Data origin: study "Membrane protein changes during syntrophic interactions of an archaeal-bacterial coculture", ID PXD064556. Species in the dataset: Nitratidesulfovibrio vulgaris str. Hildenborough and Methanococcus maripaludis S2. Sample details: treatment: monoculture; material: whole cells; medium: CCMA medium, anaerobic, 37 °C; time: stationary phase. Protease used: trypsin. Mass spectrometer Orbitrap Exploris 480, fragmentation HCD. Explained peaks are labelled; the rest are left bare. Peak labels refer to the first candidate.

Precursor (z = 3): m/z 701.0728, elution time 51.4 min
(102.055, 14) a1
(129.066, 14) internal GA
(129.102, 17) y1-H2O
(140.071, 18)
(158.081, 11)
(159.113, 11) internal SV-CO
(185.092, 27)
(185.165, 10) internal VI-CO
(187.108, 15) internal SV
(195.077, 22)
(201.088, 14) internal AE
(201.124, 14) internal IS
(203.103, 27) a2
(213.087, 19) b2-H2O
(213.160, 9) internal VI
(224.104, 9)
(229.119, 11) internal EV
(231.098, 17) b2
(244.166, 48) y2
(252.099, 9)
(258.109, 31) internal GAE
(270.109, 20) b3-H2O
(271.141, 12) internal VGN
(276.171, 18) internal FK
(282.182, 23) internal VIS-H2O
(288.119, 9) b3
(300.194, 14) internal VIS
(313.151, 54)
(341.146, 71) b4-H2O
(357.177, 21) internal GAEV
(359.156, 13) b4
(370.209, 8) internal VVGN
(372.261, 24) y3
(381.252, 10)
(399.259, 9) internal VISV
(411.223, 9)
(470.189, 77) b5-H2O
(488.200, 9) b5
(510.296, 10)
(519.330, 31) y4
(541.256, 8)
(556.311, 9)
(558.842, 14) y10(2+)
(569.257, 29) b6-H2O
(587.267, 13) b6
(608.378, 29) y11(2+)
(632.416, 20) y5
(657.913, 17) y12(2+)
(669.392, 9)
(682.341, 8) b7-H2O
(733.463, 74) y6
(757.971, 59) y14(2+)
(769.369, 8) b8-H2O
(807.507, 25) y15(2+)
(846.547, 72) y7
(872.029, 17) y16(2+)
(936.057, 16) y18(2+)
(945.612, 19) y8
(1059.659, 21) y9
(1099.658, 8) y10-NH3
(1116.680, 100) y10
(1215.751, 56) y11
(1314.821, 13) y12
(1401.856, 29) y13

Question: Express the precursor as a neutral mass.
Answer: 2100.197 Da [(m/z − 1.00728) × 3].

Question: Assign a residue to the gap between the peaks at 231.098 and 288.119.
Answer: The separation is 57.021, consistent with glycine (G) at residue mass 57.021.

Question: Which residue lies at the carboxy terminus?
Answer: Residue: lysine (K).

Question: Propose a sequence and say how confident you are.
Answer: ETGAEVISVVGNVITIFKPK (0.99)

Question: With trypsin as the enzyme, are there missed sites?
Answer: None present.

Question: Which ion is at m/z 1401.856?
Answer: The signal at m/z 1401.856 corresponds to y13, namely the last 13 residues (SVVGNVITIFKPK), charge 1+.

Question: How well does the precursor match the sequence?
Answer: That is an error of +6.4 ppm, since the calculated m/z is 701.0683.